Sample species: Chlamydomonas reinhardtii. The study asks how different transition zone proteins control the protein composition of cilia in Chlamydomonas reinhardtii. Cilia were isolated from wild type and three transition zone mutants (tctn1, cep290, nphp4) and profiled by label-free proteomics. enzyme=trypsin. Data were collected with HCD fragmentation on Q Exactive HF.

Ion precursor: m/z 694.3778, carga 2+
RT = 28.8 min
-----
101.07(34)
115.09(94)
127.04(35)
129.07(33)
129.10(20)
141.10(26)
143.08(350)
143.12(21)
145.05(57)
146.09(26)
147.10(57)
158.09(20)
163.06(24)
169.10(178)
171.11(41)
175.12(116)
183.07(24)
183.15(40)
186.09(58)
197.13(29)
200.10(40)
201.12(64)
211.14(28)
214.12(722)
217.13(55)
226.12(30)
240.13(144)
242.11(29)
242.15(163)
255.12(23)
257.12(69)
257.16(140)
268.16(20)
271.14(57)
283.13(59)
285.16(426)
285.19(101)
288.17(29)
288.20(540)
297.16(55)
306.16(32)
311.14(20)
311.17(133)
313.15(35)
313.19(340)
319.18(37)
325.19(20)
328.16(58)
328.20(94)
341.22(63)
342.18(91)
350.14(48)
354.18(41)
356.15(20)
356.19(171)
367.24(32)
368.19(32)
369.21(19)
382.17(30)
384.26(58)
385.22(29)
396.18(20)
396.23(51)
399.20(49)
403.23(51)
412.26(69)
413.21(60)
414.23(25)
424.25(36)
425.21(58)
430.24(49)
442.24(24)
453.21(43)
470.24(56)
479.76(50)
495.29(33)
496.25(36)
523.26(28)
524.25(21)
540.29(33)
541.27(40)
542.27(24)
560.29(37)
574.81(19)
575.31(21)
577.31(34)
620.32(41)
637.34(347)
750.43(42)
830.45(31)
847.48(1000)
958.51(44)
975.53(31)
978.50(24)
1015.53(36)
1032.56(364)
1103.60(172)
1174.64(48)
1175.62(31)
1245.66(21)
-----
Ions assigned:
imm. Q 101.07
a2 115.09
int AG 129.07
b2 143.08
y1-NH3 158.09
y1 175.12
int PL-CO 183.15
int GQ 186.09
int AAG 200.10
int PL 211.14
b3 214.12
int QP 226.12
int AGQ 257.12
a4 257.16
int AAAG 271.14
b4 285.16
y2 288.20
int AAGQ 328.16
a5 328.20
int PHD 350.14
int AGQP 354.18
b5 356.19
y3-H2O 385.22
y3 403.23
b6 413.21
y8-NH3++ 479.76
b7-H2O 523.26
b7-NH3 524.25
y4 540.29
b7 541.27
b12-NH3++ 542.27
int PLPHD 560.29
b8-H2O 620.32
y5 637.34
y6 750.43
b10-H2O 830.45
y7 847.48
y8-NH3 958.51
y9-NH3 1015.53
y9 1032.56
y10 1103.60
y11 1174.64
y12 1245.66
Putative peptide: AAAAAGQPLPHDLR
ID confidence: firm
Mods: none
Elemental formula: C60H98N20O18
Share of listed intensity explained: 66%
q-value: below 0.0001
Source protein: Central pair complex 1 (CPC1, Q6J4H1)
Taxon: Chlamydomonas reinhardtii
Observed mass: 1386.741 Da
Residues whose order the peaks leave open: none